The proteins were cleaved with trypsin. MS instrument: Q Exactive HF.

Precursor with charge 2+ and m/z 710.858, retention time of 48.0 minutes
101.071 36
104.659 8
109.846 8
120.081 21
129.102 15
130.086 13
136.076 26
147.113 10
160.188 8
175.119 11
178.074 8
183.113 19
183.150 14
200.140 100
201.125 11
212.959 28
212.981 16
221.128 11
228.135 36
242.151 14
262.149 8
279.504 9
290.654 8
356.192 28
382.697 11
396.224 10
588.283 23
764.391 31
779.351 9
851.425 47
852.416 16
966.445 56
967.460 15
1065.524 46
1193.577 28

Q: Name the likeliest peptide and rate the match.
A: NIQVDSPYEISR
Reliability: 0.99

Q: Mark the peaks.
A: immonium Q = 101.071, immonium Y = 136.076, y1 = 175.119, internal-IS-H2O = 183.113, a2 = 200.140, internal-IS = 201.125, b2 = 228.135, internal-IQ = 242.151, y2 = 262.149, b3 = 356.192, y6++ = 382.697, y10-H2O++ = 588.283, y6 = 764.391, y7 = 851.425, y8 = 966.445, y9 = 1065.524, y10 = 1193.577

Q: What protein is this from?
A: Dolichyl-diphosphooligosaccharide--protein glycosyltransferase subunit 1 (RPN1, A0AAA9TFB6), residues 475 to 486 (other genes whose proteins hold it: 2).

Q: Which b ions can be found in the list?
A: b2 and b3.

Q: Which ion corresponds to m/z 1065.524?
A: The signal at m/z 1065.524 is annotated y9: the last 9 residues (VDSPYEISR), charge 1+.

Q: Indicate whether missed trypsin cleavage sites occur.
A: Zero missed sites.